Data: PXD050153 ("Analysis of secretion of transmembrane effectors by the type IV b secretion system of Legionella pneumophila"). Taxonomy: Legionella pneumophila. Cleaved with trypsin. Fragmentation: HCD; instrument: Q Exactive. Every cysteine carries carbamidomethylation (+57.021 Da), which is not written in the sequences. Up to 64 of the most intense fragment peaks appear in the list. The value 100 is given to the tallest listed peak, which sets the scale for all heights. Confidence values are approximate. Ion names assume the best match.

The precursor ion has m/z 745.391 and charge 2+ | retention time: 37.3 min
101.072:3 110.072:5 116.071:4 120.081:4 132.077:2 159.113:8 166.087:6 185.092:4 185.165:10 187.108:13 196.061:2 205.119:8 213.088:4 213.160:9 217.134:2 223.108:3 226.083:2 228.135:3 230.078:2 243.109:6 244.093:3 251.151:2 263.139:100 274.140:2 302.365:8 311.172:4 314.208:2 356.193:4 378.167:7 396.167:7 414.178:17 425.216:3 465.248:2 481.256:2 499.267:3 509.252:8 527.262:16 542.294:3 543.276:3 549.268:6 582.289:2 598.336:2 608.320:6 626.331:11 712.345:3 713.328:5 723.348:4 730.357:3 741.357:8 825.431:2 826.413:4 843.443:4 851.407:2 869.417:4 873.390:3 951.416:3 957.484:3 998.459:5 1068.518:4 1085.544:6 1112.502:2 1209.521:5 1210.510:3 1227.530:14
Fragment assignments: 101.072 [imm. Q]; 185.165 [a2]; 187.108 [y2-H2O]; 205.119 [y2]; 213.160 [b2]; 274.140 [y3-H2O]; 314.208 [b3]; 542.294 [b5]; 582.289 [b6-NH3]; 712.345 [b7-H2O]; 713.328 [b7-NH3]; 730.357 [b7]; 825.431 [b8-H2O]; 826.413 [b8-NH3]; 843.443 [b8]; 957.484 [b9]; 1068.518 [b10-NH3]; 1085.544 [b10]
Putative peptide: VLTNNGMLNQLSVS [0.99]
Formula: C62H108N18O22S
Calculated mass: 1488.7606 Da
Bonds covered: 8 of 13
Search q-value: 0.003
Organism: Legionella pneumophila